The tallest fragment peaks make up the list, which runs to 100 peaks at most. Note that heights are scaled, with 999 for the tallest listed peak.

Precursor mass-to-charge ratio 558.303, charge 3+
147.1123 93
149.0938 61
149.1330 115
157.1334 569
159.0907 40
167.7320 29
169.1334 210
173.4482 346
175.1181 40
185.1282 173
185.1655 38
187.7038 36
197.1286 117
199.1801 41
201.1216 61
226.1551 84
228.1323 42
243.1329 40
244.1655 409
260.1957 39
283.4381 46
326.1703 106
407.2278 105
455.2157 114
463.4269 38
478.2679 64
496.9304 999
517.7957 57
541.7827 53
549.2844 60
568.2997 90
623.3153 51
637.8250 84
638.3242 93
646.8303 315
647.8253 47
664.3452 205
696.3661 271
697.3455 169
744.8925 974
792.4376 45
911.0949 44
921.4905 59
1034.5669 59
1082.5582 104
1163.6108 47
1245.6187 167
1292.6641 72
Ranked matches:
1) ALPVEELEKWAYPK (almost certain)
Mods: none
Calculated mass: 1671.8872 Da
Bond coverage: 12 of 13
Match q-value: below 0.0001
Precursor neutral mass: 1671.887 Da
Stretches of unproven order: A1-L2
Identified fragments:
* 496.93 = y12+++
* 744.89 = y12++
* 157.13 = a2
* 244.17 = y2
* 646.83 = y10++
* 696.37 = y11++
* 169.13 = internal-PV-CO
* 664.35 = y5
* 185.13 = b2
* 697.35 = internal-PVEELE
* 197.13 = internal-PV
* 455.22 = internal-PVEE
* 326.17 = internal-PVE
* 407.23 = y3
* 147.11 = y1
* 638.32 = y10-NH3++
* 568.30 = internal-PVEEL
* 637.83 = y10-H2O++
* 226.16 = y2-H2O
* 1292.66 = y10
* 478.27 = y4
* 549.28 = internal-KWAY
* 921.49 = y7
* 1034.57 = y8
* 517.80 = y8++
* 1163.61 = y9
* 792.44 = y6
* 243.13 = internal-EL
* 159.09 = immonium W

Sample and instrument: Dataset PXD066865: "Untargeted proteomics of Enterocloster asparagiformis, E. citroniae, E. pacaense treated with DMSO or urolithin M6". The digesting enzyme was trypsin. Source instrument: Orbitrap Fusion.